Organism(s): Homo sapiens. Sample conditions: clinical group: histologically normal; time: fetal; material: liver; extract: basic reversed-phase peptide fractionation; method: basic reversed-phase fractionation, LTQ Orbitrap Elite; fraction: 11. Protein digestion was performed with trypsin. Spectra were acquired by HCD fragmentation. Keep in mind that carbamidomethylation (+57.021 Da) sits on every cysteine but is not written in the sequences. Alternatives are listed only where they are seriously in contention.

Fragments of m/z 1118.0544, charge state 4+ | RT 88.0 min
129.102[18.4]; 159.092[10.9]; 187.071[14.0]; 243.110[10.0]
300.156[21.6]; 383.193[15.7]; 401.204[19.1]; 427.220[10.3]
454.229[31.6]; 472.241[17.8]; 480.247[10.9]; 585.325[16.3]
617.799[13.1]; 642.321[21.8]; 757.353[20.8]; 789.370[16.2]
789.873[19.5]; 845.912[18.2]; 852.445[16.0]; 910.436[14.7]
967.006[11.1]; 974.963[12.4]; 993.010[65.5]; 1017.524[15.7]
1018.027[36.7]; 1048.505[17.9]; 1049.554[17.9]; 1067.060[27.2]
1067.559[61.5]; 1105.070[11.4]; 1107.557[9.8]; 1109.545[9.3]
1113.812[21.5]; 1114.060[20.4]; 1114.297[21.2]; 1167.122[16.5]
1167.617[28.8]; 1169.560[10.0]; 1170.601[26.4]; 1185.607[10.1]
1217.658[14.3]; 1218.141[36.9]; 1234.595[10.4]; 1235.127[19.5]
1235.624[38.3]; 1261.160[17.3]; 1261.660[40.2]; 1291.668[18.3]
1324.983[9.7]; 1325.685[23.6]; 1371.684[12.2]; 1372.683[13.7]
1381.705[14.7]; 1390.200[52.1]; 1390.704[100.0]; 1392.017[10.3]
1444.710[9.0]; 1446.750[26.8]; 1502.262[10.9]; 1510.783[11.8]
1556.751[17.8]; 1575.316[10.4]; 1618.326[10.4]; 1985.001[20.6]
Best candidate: NREELDKYWSQQIEESTTVVTTQSAEVGAAETTLTELRR
Reliability: probable, 90%
Modified residues: none | Molecular formula: C189H306N54O71 | Theoretical neutral mass: 4468.1994 Da | Precursor error: -2.4 ppm | Explained intensity: 58% | Cleavages seen: 15 of 38 | Species: Homo sapiens | Neutral mass: 4468.188 Da | Residues the ladder does not order: N1-L5, K7-Y8, S10-Q11, T18-V19, T22-Q23, S24-R39
Peak annotations: y26^2+ 13C = 1390.704, y20^2+ 13C = 1067.559, y26^2+ = 1390.200, y24^2+ 13C = 1261.660, y19^2+ 13C = 1018.027, y22^2+ 13C = 1167.617, y20^2+ = 1067.060, y27^2+ = 1446.750, y25^2+ = 1325.685, b5 = 642.321, internal AEV = 300.156, precursor-17^4+ = 1113.812, b6 = 757.353, precursor-17^4+ 13C = 1114.060, b12^2+ 13C = 789.873, b13^2+ = 845.912, b8 = 1048.505, y24^2+ = 1261.160, y22^2+ = 1167.122, b12^2+ = 789.370, y16^2+ = 852.445, y19^2+ = 1017.524, b14^2+ = 910.436, y26-17^2+ = 1381.705, y23^2+ = 1217.658, b9^2+ = 617.799, b15^2+ = 974.963, y28^2+ = 1510.783, y18^2+ = 967.006, y28-17^2+ = 1502.262, imm W = 159.092, b9 = 1234.595, y30^2+ = 1618.326